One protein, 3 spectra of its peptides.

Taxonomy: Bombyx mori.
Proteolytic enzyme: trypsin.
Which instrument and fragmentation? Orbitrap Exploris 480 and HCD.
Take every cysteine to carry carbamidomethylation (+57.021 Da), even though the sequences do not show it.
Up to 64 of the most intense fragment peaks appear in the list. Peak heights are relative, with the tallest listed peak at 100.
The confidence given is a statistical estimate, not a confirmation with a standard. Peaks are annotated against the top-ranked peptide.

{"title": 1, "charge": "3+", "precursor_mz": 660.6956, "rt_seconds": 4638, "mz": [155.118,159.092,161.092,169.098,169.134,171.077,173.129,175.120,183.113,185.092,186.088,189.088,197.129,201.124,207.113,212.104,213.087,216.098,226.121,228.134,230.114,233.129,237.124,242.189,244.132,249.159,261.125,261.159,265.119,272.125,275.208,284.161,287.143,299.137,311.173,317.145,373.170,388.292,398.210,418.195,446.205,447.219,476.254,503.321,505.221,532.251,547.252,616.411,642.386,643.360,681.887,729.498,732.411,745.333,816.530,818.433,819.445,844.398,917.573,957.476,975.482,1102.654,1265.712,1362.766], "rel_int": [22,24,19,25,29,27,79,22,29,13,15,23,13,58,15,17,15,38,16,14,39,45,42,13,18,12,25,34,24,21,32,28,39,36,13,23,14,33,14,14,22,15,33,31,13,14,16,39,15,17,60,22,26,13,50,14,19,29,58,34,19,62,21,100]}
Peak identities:
1362.77,y(12)
173.13,a(2)
1102.65,y(10)
681.89,y(12)^2
917.57,y(8)
201.12,b(2)
816.53,y(7)
233.13,internal PY-CO
616.41,y(5)
230.11,internal QT
216.10,internal SQ
299.14,internal TSQ-H2O
388.29,y(3)
275.21,y(2)
503.32,y(4)
183.11,b(2)-H2O
284.16,b(3)-H2O
171.08,internal ST-H2O
732.41,y(13)^2
261.13,internal PY
317.15,internal TSQ
189.09,internal ST
446.21,internal PYGQ
1265.71,y(11)
161.09,internal ST-CO
212.10,internal QT-H2O
547.25,internal PYGQT
186.09,internal GQ
418.20,internal TSQT
242.19,internal LK
Best candidate: LSTSQTPYGQTSLLDLKK
How sure: 0.99
Competing matches: none close

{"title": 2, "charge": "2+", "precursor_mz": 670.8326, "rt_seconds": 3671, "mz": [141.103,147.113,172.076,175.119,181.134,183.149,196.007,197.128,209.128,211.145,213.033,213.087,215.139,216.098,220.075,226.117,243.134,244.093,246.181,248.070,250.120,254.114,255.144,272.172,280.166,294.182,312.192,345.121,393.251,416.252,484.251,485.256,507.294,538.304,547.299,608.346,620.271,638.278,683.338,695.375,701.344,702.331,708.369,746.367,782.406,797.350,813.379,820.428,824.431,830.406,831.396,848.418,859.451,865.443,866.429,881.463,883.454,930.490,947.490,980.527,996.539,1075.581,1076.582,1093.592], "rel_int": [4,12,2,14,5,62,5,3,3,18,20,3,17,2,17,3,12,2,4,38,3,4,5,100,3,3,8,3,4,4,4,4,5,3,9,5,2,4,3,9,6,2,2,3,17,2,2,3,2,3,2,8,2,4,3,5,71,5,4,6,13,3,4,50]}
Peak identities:
883.45,y(8)
183.15,internal PI-CO
1093.59,y(10)
248.07,b(2)
211.15,internal PI
215.14,internal IT
220.08,a(2)
782.41,y(7)
996.54,y(9)
147.11,y(1)
695.38,y(6)
547.30,y(10)^2
312.19,internal PIT
608.35,y(5)
507.29,y(4)
246.18,y(2)
393.25,y(3)
865.44,y(8)-H2O
197.13,internal IT-H2O
345.12,b(3)
294.18,internal PIT-H2O
866.43,y(8)-NH3
1075.58,y(10)-H2O
216.10,internal TN
Best candidate: SCPITSSTNFVK
How sure: 0.99
Competing matches: none close

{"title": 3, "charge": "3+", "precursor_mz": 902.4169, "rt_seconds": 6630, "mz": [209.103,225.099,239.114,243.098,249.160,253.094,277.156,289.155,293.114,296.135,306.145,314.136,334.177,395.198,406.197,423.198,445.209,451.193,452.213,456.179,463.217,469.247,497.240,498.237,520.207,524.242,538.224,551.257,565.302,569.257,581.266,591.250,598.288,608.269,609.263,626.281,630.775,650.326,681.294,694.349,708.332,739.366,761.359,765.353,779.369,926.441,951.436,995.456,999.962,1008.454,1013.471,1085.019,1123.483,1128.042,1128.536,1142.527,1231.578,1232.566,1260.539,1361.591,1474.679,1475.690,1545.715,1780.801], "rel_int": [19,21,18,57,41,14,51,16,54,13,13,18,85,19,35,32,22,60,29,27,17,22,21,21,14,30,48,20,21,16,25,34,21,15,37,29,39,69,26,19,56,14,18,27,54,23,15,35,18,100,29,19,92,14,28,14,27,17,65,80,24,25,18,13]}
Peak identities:
1008.45,y(8)
1123.48,y(9)
1361.59,y(11)
650.33,y(5)
1260.54,y(10)
451.19,b(4)
243.10,b(2)
708.33,b(7)
779.37,b(8)
538.22,b(5)
630.78,y(10)^2
609.26,b(6)
995.46,b(10)-H2O
591.25,b(6)-H2O
423.20,a(4)
1013.47,b(10)
1128.54,y(20)^2+i
1231.58,b(12)
765.35,y(6)
681.29,y(11)^2
581.27,a(6)
1475.69,y(12)+i
1474.68,y(12)
926.44,b(9)
225.10,internal HS
498.24,b(10)-H2O^2
551.26,y(4)
209.10,internal AH
761.36,b(8)-H2O
314.14,b(3)
239.11,internal TH
1545.72,y(13)
951.44,y(7)
1128.04,y(20)^2
1142.53,b(11)-H2O
253.09,internal HD
296.14,internal AHS
306.15,internal AFS
Best candidate: (ac)-AEAHSAVAFSFAITHDGWDVNFDR
How sure: 0.99
Competing matches: none close

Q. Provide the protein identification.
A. carnitine O-palmitoyltransferase (101737109, A0A8R2AIX3).

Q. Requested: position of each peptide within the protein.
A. AEAHSAVAFSFAITHDGWDVNFDR (2-25), LSTSQTPYGQTSLLDLKK (682-699), SCPITSSTNFVK (739-750).

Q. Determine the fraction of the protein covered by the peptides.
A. Coverage 7% (54/778 residues).